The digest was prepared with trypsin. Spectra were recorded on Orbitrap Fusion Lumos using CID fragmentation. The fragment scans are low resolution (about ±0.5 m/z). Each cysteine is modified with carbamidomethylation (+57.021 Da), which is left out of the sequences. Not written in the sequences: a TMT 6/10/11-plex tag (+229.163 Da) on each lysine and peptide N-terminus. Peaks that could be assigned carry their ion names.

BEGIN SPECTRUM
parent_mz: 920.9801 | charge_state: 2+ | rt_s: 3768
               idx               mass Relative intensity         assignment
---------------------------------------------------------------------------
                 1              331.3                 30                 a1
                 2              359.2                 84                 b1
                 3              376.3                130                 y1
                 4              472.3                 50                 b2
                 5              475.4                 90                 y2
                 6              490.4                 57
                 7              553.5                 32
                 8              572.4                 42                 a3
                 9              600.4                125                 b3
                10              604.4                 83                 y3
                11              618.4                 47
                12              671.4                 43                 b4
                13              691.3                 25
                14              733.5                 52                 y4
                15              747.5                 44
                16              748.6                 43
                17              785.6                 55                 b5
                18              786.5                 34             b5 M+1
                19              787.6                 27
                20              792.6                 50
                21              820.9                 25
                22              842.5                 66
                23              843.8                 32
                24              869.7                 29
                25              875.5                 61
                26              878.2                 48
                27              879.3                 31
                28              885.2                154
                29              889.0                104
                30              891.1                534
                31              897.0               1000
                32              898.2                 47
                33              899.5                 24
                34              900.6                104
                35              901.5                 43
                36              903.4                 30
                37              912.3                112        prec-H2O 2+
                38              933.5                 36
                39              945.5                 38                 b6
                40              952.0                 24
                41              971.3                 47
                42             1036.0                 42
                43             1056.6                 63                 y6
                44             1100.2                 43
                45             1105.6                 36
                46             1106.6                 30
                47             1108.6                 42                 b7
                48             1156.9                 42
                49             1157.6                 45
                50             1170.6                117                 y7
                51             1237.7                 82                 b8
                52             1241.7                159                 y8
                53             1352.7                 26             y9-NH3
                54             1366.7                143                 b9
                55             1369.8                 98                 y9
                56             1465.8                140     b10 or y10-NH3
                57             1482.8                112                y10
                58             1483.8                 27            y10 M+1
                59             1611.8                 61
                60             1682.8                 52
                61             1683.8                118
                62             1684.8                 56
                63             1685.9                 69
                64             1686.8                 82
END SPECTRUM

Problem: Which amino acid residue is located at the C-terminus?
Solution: Lysine, i.e. K.

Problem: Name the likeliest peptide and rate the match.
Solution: ELQANCYEEVK
ID confidence: 0.99

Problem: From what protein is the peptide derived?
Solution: Cofilin-1 (CFL1, P23528), residues 134 to 144.

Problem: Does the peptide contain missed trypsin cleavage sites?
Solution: No missed cleavages.